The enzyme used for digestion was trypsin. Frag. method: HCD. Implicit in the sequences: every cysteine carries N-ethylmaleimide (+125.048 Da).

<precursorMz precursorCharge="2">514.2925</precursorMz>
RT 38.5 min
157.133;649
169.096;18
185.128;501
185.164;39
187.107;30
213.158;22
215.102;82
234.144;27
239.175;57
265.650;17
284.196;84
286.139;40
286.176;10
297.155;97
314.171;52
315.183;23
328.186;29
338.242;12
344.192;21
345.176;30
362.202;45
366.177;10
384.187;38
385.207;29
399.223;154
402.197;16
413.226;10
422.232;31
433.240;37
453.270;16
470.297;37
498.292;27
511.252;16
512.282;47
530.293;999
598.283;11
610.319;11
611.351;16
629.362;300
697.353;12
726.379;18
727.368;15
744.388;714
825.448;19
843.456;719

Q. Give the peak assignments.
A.
y5: 530.293
y8: 843.456
y7: 744.388
a2: 157.133
b2: 185.128
y6: 629.362
b4: 399.223
int(PAQ): 297.155
b3: 284.196
int(VD): 215.102
int(VDV): 314.171
y5-H2O: 512.282
y3: 362.202
int(LV-CO): 185.164
int(PAQS): 384.187
y4: 433.240
a5: 470.297
y8++: 422.232
y3-NH3: 345.176
int(VD-CO): 187.107
int(LVD): 328.186
b5: 498.292
y2: 234.144
y6++: 315.183
int(LV): 213.158
y3-H2O: 344.192
y8-H2O: 825.448
y7-H2O: 726.379
int(PA): 169.096
y5++: 265.650
y6-H2O: 611.351
y7-NH3: 727.368
y8-H2O++: 413.226

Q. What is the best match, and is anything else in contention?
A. ALVDVPAQSK
P(correct): 0.99

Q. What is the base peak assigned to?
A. m/z 530.293 is y5: the last 5 residues (PAQSK), charge 1+.

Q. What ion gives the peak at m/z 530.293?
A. At m/z 530.293: y5, corresponding to the last 5 residues (PAQSK), charge 1+.